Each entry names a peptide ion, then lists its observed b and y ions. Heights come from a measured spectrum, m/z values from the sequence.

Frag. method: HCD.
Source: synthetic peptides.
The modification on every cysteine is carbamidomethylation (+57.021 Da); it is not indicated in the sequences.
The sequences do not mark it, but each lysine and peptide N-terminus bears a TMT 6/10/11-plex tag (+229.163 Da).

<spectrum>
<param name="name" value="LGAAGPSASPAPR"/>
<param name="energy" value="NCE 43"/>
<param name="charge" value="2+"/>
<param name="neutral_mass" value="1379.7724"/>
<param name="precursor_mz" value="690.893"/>
<mz_array>175.119 272.172 343.209 343.254 400.276 440.262 471.313 491.259 527.294 542.350 598.331 599.371 685.363 782.416 783.456 839.437 854.493 910.474 941.525 981.511 1038.533</mz_array>
<intensity_array>46 39 5 44 70 30 86 2 11 63 9 100 2 9 25 7 11 7 7 2 12</intensity_array>
<annotation>"y1" "y2" "y3" "b1" "b2" "y4" "b3" "y11++" "y5" "b4" "y6" "b5" "y7" "y8" "b7" "y9" "b8" "y10" "b9" "y11" "y12"</annotation>
</spectrum>

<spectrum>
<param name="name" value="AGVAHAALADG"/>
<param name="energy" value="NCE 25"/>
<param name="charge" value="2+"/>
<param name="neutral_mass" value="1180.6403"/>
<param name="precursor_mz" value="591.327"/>
<mz_array>191.066 262.103 333.200 368.719 375.187 404.237 446.225 457.297 460.779 496.298 517.262 528.334 553.811 654.321 665.393 736.430 807.467</mz_array>
<intensity_array>1 3 12 31 3 100 3 2 85 57 3 6 58 1 9 6 4</intensity_array>
<annotation>"y2" "y3" "b5++" "b6++" "y4" "b7++" "y5" "b3" "b8++" "b9++" "y6" "b4" "b10++" "y7" "b5" "b6" "b7"</annotation>
</spectrum>

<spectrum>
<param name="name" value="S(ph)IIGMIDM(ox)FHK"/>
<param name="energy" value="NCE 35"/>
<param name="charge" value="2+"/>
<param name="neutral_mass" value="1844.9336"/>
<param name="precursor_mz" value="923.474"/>
<mz_array>376.276 397.169 510.253 513.335 623.337 660.403 680.358 807.438 811.399 922.465 1035.549 1039.510 1223.611 1336.695</mz_array>
<intensity_array>100 45 11 49 25 20 9 19 10 9 7 9 7 5</intensity_array>
<annotation>"y1" "b1" "b2" "y2" "b3" "y3" "b4" "y4" "b5" "y5" "y6" "b7" "y8" "y9"</annotation>
</spectrum>

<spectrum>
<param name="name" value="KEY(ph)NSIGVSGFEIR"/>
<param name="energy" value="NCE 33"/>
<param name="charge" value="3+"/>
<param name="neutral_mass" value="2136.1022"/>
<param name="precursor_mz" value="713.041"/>
<mz_array>175.119 288.203 294.218 358.739 480.254 537.275 564.314 580.791 587.428 621.336 637.333 665.844 708.367 715.378 758.894 787.405 807.436 860.939 864.457 925.461 977.541 982.003 1064.573 1178.616 1550.689</mz_array>
<intensity_array>34 100 17 20 14 26 2 37 4 11 34 42 39 48 8 13 9 11 57 57 11 16 7 3 3</intensity_array>
<annotation>"y1" "y2" "b1++" "b2++" "b3++" "b4++" "y4" "b5++" "b1" "y5" "b6++" "b7++" "y6" "b8++" "b9++" "b10++" "y7" "b11++" "y8" "b12++" "y9" "b13++" "y10" "y11" "y13"</annotation>
</spectrum>

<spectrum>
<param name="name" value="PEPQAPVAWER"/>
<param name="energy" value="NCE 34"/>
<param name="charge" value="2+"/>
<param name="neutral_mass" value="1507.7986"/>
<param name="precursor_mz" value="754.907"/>
<mz_array>175.119 304.162 327.223 456.266 490.241 527.277 553.318 561.278 660.346 681.377 752.414 757.399 828.436 849.467 948.535 956.495 1019.572 1053.548 1182.590 1205.652 1334.694</mz_array>
<intensity_array>59 5 2 100 6 1 4 8 1 23 51 22 11 3 15 3 24 93 6 5 13</intensity_array>
<annotation>"y1" "y2" "b1" "b2" "y3" "y9++" "b3" "y4" "y5" "b4" "b5" "y6" "y7" "b6" "b7" "y8" "b8" "y9" "y10" "b9" "b10"</annotation>
</spectrum>

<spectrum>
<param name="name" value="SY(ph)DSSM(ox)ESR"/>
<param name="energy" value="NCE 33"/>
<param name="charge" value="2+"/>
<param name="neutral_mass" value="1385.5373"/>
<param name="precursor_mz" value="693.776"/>
<mz_array>175.119 262.151 317.202 391.194 675.259 712.293 762.291 849.323 996.358 1125.401 1212.433</mz_array>
<intensity_array>27 87 6 11 100 45 15 10 6 15 8</intensity_array>
<annotation>"y1" "y2" "b1" "y3" "b3" "y6" "b4" "b5" "b6" "b7" "b8"</annotation>
</spectrum>

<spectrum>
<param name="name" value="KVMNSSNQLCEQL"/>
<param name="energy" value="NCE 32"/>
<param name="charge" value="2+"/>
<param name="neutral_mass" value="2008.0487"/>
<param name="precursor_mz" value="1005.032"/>
<mz_array>132.102 260.160 389.203 549.234 553.326 587.428 610.347 662.318 674.376 686.497 730.918 810.934 817.537 875.455 931.580 939.484 1018.612 1105.644 1219.687 1347.745 1460.830 1620.860</mz_array>
<intensity_array>2 13 2 7 6 19 27 1 100 12 51 27 10 32 7 16 6 6 13 18 11 2</intensity_array>
<annotation>"y1" "y2" "y3" "y4" "b6++" "b1" "b7++" "y5" "b8++" "b2" "b9++" "b10++" "b3" "b11++" "b4" "b12++" "b5" "b6" "b7" "b8" "b9" "b10"</annotation>
</spectrum>